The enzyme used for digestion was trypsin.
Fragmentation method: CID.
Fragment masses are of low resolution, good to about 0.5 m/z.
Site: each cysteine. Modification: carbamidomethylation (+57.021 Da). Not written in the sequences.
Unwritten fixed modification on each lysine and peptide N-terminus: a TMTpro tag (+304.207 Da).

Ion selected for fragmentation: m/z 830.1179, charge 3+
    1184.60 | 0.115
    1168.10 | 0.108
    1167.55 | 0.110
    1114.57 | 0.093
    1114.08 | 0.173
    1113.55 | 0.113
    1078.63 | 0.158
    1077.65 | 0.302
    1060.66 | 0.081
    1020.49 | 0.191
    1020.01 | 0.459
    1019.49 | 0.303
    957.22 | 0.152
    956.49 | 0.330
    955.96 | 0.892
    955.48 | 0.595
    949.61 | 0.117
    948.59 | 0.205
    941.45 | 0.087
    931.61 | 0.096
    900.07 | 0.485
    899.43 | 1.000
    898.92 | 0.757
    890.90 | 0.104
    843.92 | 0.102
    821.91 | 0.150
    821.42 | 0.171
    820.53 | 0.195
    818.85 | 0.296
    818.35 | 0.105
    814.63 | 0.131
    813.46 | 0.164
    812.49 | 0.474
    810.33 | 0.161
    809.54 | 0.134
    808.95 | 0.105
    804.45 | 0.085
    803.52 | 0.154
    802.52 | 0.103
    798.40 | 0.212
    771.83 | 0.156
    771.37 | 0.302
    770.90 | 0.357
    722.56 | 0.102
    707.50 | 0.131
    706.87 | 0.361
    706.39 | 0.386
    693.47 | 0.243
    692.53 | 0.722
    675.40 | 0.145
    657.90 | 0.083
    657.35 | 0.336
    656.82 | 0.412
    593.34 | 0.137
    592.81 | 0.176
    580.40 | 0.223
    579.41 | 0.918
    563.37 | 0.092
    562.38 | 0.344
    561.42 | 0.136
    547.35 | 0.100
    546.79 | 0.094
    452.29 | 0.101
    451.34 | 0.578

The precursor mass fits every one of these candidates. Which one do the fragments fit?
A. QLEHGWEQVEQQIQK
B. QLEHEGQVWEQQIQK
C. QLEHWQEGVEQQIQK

The answer is A, QLEHGWEQVEQQIQK. b and y ions that find a matching peak: 18 for A, 16 for B and 16 for C.

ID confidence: 99%
Marked peaks:
ion	m/z
y1	451.34
y1 isotope	452.29
y2-H2O	561.42
y2	579.41
y2 isotope	580.40
b7++	592.81
b8++	656.82
b3	675.40
y3	692.53
y3 isotope	693.47
b9++	706.39
b10++	770.90
y4-H2O	802.52
y4-NH3	803.52
y4-NH3 isotope	804.45
b4	812.49
b4 isotope	813.46
y4	820.53
b12++	899.43
y5-NH3	931.61
y5	948.59
y5 isotope	949.61
b13++	955.96
b14++	1020.01
y6-NH3	1060.66
y6	1077.65
y6 isotope	1078.63
b7	1184.60